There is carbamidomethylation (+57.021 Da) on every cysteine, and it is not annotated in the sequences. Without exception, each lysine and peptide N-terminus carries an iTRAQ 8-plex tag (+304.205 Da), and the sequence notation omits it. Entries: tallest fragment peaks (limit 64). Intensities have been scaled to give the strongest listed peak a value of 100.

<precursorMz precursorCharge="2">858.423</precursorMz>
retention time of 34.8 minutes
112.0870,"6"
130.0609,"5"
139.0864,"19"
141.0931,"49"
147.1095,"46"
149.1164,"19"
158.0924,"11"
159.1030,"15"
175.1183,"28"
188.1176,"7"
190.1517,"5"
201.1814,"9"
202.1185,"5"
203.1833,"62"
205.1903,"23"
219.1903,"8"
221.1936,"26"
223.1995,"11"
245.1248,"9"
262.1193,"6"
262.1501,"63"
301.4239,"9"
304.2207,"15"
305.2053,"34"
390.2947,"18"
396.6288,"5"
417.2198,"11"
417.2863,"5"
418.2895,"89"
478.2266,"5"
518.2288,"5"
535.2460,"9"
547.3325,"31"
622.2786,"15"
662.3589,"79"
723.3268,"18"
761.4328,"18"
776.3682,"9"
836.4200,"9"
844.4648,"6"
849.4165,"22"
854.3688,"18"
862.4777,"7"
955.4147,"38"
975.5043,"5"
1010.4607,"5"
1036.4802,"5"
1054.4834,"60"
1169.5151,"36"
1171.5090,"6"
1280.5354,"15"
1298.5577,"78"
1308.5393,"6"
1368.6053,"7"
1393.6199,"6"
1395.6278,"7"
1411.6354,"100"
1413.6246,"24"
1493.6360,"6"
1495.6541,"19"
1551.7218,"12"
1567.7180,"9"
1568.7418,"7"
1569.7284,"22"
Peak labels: y1 = 175.1183 | y2 = 262.1501 | y4 = 478.2266 | y5 = 535.2460 | y6 = 622.2786 | y7 = 723.3268 | y8 = 854.3688 | y9 = 955.4147 | y10 = 1054.4834 | y11 = 1169.5151 | y12 = 1298.5577 | b1 = 418.2895 | b2 = 547.3325 | b3 = 662.3589 | b4 = 761.4328 | b5 = 862.4777 | y1-NH3 = 158.0924 | y2-NH3 = 245.1248 | y5-NH3 = 518.2288 | y10-H2O = 1036.4802 | y12-H2O = 1280.5354 | b5-H2O = 844.4648 | b6-H2O = 975.5043 | a1 = 390.2947 | precursor-H2O++ = 849.4165 | Imm-R-NH3 = 112.0870
Peptide matches:
1) IEDVTMTSGSESR (almost certain, 99%)
Modified residues: only the fixed ones | Chemical formula: C62[13C]7H118N19[15N]O28S | Calculated mass: 1714.8350 Da | Cleavages seen: 11 of 12 | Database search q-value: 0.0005 | Organism: Penaeus vannamei

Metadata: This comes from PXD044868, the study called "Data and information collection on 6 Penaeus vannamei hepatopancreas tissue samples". The sample under study is from Penaeus vannamei. Shrimp (Penaeus vannamei) were injected with dsRNA against interferon regulatory factor (PvIRF) or control EGFP dsRNA, then infected with white spot syndrome virus 12 h later. Hepatopancreas was collected 12 h after infection, pooled into three subgroups per group, and profiled by iTRAQ quantitative proteomics. Recorded for this sample: material: hepatopancreas; treatment: white spot syndrome virus infection; time: 12 h post infection. Proteins were cut into peptides with trypsin. Instrument | Q Exactive HF.